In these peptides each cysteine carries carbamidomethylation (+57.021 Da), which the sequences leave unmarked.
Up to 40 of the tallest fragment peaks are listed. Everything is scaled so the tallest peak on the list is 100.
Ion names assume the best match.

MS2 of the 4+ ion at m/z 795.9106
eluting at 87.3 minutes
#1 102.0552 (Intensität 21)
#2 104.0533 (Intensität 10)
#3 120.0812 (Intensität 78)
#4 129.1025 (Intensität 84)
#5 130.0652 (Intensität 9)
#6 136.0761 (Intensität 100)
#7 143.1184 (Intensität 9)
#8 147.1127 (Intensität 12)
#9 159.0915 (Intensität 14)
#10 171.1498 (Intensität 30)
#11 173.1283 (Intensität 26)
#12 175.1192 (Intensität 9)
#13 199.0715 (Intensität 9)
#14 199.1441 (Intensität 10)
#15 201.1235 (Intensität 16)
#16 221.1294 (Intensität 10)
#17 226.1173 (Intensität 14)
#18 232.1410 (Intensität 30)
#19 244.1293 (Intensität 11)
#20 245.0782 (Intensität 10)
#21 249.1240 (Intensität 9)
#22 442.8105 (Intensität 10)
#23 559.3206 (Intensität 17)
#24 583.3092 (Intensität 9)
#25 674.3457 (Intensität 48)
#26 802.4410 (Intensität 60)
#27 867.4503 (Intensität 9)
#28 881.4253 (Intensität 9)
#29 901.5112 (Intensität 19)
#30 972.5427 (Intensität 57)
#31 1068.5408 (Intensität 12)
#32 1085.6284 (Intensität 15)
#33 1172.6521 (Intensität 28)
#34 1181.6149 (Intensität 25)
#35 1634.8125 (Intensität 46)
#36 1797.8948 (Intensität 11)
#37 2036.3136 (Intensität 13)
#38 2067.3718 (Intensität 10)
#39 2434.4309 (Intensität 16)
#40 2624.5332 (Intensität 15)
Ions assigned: 175.1192 (y1) | 232.1410 (y2) | 559.3206 (y5) | 674.3457 (y6) | 802.4410 (y7) | 901.5112 (y8) | 972.5427 (y9) | 1085.6284 (y10) | 1172.6521 (y11) | 1634.8125 (y15) | 867.4503 (y16++) | 199.0715 (b2-H2O) | 1068.5408 (b11-H2O) | 1181.6149 (b12-H2O) | 102.0552 (a1) | 171.1498 (internal VV-CO) | 173.1283 (internal SI-CO) | 199.1441 (internal VV) | 201.1235 (internal SI) | 221.1294 (internal FT-CO) | 244.1293 (internal DK) | 245.0782 (internal DE) | 249.1240 (internal FT) | 104.0533 (Imm-M) | 120.0812 (Imm-F)
Candidate: ESGNGSIVDKVIFTVSMDESLAVKDVVEGR
ID confidence: probable, 90%
Competing matches: none in contention
Molecular formula: C136H226N36O49S; Error: +3.5 ppm; Explained intensity: 65%; Backbone bonds with an ion: 11 of 29; Observed mass: 3179.613 Da; Order not shown by the fragments: E1-T14, S16-E19, V26-E28

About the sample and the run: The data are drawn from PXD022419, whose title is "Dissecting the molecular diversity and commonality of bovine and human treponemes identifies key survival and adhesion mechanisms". The sample: material: cell pellet. The digestion used trypsin. The mass spectrometer used for acquisition was Q Exactive.